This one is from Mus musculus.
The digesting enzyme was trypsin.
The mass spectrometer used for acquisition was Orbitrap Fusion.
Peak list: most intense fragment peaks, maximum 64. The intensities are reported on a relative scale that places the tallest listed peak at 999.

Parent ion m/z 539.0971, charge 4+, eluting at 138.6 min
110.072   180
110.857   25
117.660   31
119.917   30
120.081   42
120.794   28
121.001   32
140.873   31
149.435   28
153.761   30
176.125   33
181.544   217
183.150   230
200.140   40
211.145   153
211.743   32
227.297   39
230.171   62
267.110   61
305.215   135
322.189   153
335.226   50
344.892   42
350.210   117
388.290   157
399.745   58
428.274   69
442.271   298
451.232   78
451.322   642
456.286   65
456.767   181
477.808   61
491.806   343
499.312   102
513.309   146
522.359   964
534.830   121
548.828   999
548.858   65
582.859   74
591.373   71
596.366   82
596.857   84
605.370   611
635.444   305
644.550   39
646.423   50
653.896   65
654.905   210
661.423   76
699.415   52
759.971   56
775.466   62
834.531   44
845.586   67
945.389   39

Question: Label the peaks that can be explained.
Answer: 548.828 [b7++]; 522.359 [y2]; 451.322 [y1]; 605.370 [b8++]; 491.806 [b6++]; 635.444 [y3]; 442.271 [b5++]; 183.150 [internal PL-CO]; 654.905 [b9++]; 110.072 [Imm-H]; 211.145 [internal PL]; 322.189 [b3]; 305.215 [tag ion]; 596.857 [b8-NH3++]; 596.366 [b8-H2O++]; 451.232 [b4]; 661.423 [internal EK[TMTpro]V]; 845.586 [y5]; 775.466 [internal EK[TMTpro]VN]; 267.110 [internal HE]; 759.971 [b11++]; 699.415 [internal HEK[TMTpro]]; 646.423 [internal K[TMTpro]VN]

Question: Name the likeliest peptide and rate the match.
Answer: ALHEK[TMTpro]VNIVPLIAK[TMTpro] (firm, 99%)